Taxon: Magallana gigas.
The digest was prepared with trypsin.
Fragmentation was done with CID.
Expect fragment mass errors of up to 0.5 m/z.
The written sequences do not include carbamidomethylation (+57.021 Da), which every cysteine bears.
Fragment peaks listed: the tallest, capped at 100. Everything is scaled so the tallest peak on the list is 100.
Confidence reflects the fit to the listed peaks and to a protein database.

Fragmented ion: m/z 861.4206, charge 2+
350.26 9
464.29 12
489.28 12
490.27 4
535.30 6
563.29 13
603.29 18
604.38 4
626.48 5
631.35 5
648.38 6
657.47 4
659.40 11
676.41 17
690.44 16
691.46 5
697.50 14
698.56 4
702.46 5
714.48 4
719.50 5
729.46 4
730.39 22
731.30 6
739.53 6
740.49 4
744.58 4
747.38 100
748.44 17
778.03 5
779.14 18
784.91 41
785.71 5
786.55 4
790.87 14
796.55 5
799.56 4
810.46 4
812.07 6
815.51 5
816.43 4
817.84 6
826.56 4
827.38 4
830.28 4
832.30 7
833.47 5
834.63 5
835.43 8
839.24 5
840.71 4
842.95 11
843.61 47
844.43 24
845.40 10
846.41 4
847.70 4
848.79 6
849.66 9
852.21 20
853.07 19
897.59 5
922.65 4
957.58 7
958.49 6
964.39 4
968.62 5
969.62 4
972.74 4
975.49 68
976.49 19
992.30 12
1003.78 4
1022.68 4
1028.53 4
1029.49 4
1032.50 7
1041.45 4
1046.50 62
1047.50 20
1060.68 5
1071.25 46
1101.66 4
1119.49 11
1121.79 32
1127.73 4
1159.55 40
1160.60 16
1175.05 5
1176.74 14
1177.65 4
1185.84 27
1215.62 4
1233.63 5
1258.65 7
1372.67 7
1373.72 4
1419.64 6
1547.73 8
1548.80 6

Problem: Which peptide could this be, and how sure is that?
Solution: YWNVLALDGSNWQR
Confidence in the match: 0.99

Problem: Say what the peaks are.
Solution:
- 489.28: y3
- 603.29: y4
- 690.44: y5
- 975.49: y8
- 1046.50: y9
- 1159.55: y10
- 1258.65: y11
- 1372.67: y12
- 350.26: b2
- 464.29: b3
- 563.29: b4
- 676.41: b5
- 1032.50: b9
- 1119.49: b10
- 1233.63: b11
- 1419.64: b12
- 1547.73: b13
- 1028.53: y9-H2O
- 659.40: b5-NH3
- 730.39: b6-NH3
- 1215.62: b11-H2O
- 535.30: a4
- 648.38: a5
- 747.38: y6 or b6
- 852.21: precursor-H2O^2
- 490.27: y3 M+1
- 604.38: y4 M+1
- 691.46: y5 M+1
- 731.30: b6-NH3 M+1
- 976.49: y8 M+1
- 1047.50: y9 M+1
- 1160.60: y10 M+1
- 1373.72: y12 M+1
- 1548.80: b13 M+1

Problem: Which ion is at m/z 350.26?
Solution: Identity of m/z 350.26: b2 - the first 2 residues (YW), charge 1+.

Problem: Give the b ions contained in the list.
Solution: b2, b3, b4, b5, b9, b10, b11, b12 and b13.